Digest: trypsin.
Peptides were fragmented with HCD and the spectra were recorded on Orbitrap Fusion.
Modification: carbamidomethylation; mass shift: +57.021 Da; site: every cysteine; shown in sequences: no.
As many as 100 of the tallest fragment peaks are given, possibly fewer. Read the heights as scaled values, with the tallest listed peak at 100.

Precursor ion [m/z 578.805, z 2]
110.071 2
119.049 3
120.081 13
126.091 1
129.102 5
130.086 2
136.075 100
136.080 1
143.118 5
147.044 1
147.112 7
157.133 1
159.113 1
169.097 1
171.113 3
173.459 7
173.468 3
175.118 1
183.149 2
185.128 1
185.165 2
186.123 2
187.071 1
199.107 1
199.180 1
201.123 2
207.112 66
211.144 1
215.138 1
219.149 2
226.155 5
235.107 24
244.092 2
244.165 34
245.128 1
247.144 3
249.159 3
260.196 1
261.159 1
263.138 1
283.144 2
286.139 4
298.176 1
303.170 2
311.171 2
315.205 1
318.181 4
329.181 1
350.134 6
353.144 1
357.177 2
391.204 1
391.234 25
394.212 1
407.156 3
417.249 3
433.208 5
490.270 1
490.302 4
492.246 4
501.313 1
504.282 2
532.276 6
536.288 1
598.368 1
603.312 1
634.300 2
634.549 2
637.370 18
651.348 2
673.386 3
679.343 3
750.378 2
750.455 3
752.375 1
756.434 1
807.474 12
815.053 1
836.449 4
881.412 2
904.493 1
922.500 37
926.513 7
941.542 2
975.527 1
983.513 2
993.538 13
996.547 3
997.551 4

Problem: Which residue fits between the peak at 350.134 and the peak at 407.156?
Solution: Spacing 57.022 -> glycine (G), residue mass 57.021.

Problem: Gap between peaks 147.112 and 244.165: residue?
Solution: Between the peaks lies a gap of 97.053, matching proline (P), for which the residue mass is 97.053.

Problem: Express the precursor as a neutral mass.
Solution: Using (m/z − 1.00728) × 2, the mass is 1155.595 Da.

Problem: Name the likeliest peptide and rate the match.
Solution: YADGIFVFPK (prob. 0.99)

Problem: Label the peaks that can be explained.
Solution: y1 = 147.112 | y2 = 244.165 | y3 = 391.234 | y4 = 490.302 | y5 = 637.370 | y6 = 750.455 | y7 = 807.474 | y8 = 922.500 | y9 = 993.538 | b2 = 235.107 | b3 = 350.134 | b4 = 407.156 | y1-H2O = 129.102 | y1-NH3 = 130.086 | y2-H2O = 226.155 | y8-H2O = 904.493 | y9-H2O = 975.527 | a2 = 207.112 | internal GI-CO = 143.118 | internal GI = 171.113 | internal AD = 187.071 | internal FV-CO = 219.149 | internal ADG = 244.092 | internal FP = 245.128 | internal FV = 247.144 | internal IF = 261.159 | internal DGI = 286.139 | internal GIF = 318.181 | internal ADGI = 357.177 | internal FVF = 394.212 | internal GIFV = 417.249 | internal DGIF = 433.208 | imm F = 120.081 | imm Y = 136.075

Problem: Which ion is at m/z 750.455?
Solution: m/z 750.455 is assigned as y6, that is, the last 6 residues (IFVFPK), charge 1+.

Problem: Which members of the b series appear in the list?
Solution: b2, b3 and b4.

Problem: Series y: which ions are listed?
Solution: y1, y2, y3, y4, y5, y6, y7, y8 and y9.

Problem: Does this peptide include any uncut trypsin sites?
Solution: Zero.